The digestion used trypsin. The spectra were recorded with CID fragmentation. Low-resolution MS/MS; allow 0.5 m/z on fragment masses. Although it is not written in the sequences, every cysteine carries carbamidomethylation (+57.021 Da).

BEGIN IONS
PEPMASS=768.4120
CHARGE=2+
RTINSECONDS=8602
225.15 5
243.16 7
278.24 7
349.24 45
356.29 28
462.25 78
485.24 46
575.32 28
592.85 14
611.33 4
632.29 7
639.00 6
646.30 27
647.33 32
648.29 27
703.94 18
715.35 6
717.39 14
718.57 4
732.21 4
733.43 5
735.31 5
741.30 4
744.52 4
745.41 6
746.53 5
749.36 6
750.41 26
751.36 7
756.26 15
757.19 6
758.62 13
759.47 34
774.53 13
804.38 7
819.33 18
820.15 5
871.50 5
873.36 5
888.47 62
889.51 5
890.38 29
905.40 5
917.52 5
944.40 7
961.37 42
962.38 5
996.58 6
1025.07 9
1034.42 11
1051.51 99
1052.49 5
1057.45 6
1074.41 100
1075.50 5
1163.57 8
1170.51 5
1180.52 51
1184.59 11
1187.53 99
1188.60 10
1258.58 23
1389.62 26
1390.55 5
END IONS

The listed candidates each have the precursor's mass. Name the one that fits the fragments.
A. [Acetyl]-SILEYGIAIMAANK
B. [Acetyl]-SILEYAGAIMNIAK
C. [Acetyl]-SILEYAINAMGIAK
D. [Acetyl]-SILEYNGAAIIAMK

Choice D ([Acetyl]-SILEYNGAAIIAMK). In terms of matched b and y ions, the counts are 12 for A, 10 for B, 10 for C and 23 for D.

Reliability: 99%
Labelled peaks: [(225.15, "b(2)-H2O"), (243.16, "b(2)"), (278.24, "y(2)"), (349.24, "y(3)"), (356.29, "b(3)"), (462.25, "y(4)"), (485.24, "b(4)"), (575.32, "y(5)"), (646.30, "y(6)"), (647.33, "y(12)²⁺"), (648.29, "b(5)"), (703.94, "y(13)²⁺"), (717.39, "y(7)"), (718.57, "y(7) iso1"), (745.41, "b(6)-NH3"), (759.47, "precursor-H2O²⁺"), (774.53, "y(8)"), (819.33, "b(7)"), (820.15, "b(7) iso1"), (871.50, "y(9)-NH3"), (873.36, "b(8)-NH3"), (888.47, "y(9)"), (889.51, "y(9) iso1"), (890.38, "b(8)"), (944.40, "b(9)-NH3"), (961.37, "b(9)"), (962.38, "b(9) iso1"), (1034.42, "y(10)-NH3"), (1051.51, "y(10)"), (1052.49, "y(10) iso1"), (1057.45, "b(10)-NH3"), (1074.41, "b(10)"), (1075.50, "b(10) iso1"), (1163.57, "y(11)-NH3"), (1170.51, "b(11)-NH3"), (1180.52, "y(11)"), (1187.53, "b(11)"), (1188.60, "b(11) iso1"), (1258.58, "b(12)"), (1389.62, "b(13)"), (1390.55, "b(13) iso1")]